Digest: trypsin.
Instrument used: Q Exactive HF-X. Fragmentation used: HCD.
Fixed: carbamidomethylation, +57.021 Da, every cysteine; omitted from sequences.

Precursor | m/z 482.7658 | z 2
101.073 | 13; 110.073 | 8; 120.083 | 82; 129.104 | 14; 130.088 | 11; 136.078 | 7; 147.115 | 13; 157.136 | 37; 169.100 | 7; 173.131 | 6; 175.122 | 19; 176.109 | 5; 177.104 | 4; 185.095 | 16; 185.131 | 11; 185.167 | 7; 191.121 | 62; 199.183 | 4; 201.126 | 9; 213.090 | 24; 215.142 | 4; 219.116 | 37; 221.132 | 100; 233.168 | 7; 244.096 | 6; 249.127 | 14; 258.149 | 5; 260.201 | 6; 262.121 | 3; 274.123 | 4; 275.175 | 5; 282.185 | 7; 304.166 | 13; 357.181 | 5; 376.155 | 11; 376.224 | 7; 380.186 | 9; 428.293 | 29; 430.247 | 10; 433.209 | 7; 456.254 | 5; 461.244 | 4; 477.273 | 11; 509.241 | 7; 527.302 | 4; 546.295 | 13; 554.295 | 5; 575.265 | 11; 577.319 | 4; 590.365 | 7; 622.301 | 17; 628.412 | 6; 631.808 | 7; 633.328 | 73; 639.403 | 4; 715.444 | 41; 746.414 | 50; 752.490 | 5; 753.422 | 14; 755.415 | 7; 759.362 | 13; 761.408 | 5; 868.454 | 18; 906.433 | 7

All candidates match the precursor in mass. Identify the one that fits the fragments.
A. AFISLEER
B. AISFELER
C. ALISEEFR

Answer: A (AFISLEER). A count of matched b and y ions gives 7 for A, 4 for B and 2 for C.

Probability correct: 99%
Marked peaks: y1 at 175.122 | y2 at 304.166 | y3 at 433.209 | y4 at 546.295 | y5 at 633.328 | y6 at 746.414 | b2 at 219.116 | a2 at 191.121 | imm. F at 120.083